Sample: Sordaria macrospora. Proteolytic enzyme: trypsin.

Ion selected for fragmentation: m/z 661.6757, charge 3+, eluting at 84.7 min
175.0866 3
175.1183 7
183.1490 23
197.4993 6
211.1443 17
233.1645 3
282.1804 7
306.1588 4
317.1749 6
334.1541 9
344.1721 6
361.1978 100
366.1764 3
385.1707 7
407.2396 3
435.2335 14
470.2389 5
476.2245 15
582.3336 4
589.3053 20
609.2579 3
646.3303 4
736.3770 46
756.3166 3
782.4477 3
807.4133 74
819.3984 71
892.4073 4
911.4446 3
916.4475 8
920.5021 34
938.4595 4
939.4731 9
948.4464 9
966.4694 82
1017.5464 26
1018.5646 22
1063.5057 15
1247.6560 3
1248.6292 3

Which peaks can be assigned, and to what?
m/z 175.1183: y1
m/z 183.1490: a2
m/z 211.1443: b2
m/z 282.1804: internal-PLA
m/z 344.1721: y2-NH3
m/z 361.1978: y2
m/z 385.1707: internal-PATD
m/z 407.2396: a4
m/z 435.2335: b4
m/z 476.2245: y3
m/z 589.3053: y4
m/z 736.3770: y5
m/z 807.4133: y6
m/z 819.3984: b8
m/z 920.5021: y7
m/z 948.4464: b9-H2O
m/z 966.4694: b9
m/z 1017.5464: y8
m/z 1063.5057: b10
m/z 1247.6560: b12

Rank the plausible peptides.
PISHPATDFPLAFIDWR 0.99

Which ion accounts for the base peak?
Ion y2 is the peak at m/z 361.1978: the last 2 residues (WR), charge 1+.

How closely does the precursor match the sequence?
By calculation the m/z is 661.6756, which means an error of +0.1 ppm.